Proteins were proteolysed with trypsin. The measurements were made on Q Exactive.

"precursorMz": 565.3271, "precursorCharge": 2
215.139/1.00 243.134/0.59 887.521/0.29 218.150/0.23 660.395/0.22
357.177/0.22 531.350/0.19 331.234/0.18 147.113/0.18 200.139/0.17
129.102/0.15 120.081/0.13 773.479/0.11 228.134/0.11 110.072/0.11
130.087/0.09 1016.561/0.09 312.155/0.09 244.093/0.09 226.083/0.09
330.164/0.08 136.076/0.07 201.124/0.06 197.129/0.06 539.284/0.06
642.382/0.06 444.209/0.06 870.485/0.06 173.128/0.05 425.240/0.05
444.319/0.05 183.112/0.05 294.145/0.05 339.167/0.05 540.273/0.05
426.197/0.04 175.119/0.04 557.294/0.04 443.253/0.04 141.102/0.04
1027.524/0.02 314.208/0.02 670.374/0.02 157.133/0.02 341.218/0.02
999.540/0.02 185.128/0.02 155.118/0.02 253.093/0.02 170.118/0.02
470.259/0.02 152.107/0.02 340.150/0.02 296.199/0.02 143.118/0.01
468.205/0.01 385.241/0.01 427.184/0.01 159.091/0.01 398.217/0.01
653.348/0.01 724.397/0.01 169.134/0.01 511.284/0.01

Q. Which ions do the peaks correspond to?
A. 147.11: y1 +K | 218.15: y2 +A | 331.23: y3 +L | 444.32: y4 +L | 531.35: y5 +S | 660.40: y6 +E | 773.48: y7 +L | 887.52: y8 +N | 1016.56: y9 +E | 243.13: b2 +IE | 357.18: b3 +N | 470.26: b4 +L | 129.10: y1-H2O | 130.09: y1-NH3 | 200.14: y2-H2O | 201.12: y2-NH3 | 314.21: y3-NH3 | 642.38: y6-H2O | 870.49: y8-NH3 | 999.54: y9-NH3 | 339.17: b3-H2O | 340.15: b3-NH3 | 215.14: a2 | 157.13: internal LA-CO | 185.13: internal LA | 226.08: internal EN-H2O | 228.13: internal NL | 244.09: internal EN | 312.16: internal LES-H2O | 330.16: internal LES | 443.25: internal LESL | 444.21: internal NLES

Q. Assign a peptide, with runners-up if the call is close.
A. IENLESLLAK - confident

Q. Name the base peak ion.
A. The peak at m/z 215.139 belongs to a2, i.e. the first 2 residues (IE), charge 1+, minus CO.